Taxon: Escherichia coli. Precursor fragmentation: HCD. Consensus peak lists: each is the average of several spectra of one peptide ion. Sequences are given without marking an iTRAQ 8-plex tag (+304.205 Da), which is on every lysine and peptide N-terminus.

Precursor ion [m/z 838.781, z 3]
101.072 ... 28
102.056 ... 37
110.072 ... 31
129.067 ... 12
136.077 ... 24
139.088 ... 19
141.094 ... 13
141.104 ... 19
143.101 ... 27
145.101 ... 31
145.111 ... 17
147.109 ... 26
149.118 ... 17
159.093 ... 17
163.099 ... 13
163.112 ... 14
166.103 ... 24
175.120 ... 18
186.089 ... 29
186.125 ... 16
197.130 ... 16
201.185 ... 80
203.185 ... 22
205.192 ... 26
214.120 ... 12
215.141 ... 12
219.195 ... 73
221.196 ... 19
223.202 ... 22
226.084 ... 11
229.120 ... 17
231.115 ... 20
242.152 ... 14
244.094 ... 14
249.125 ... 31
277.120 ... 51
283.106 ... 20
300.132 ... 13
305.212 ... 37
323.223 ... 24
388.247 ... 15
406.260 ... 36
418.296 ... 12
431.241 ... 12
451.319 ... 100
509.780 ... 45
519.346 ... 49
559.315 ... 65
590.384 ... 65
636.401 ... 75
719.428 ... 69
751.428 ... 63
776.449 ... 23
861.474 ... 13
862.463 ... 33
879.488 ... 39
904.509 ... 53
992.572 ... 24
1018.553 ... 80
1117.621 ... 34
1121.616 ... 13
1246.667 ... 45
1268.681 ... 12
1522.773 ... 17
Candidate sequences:
  TLAEGQNVEFEIQDGQK - 0.99
Modifications: only the fixed ones
Bond coverage: 15 of 16
Fragment annotation:
y1 451.319
y3 636.401
y4 751.428
y5 879.488
y6 992.572
y7 1121.616
y8 1268.681
b1 406.260
b2 519.346
b3 590.384
b4 719.428
b5 776.449
b6 904.509
b7 1018.553
b8 1117.621
b9 1246.667
b11 1522.773
y5-H2O 861.474
y5-NH3 862.463
y5-H2O++ 431.241
int. GQ 186.089
int. NV-CO 186.125
int. NV 214.120
int. VE 229.120
int. IQ 242.152
int. QD 244.094
int. EF-CO 249.125
int. EF 277.120
int. GQN 300.132
imm Q 101.072
imm E 102.056
intact tag 305.212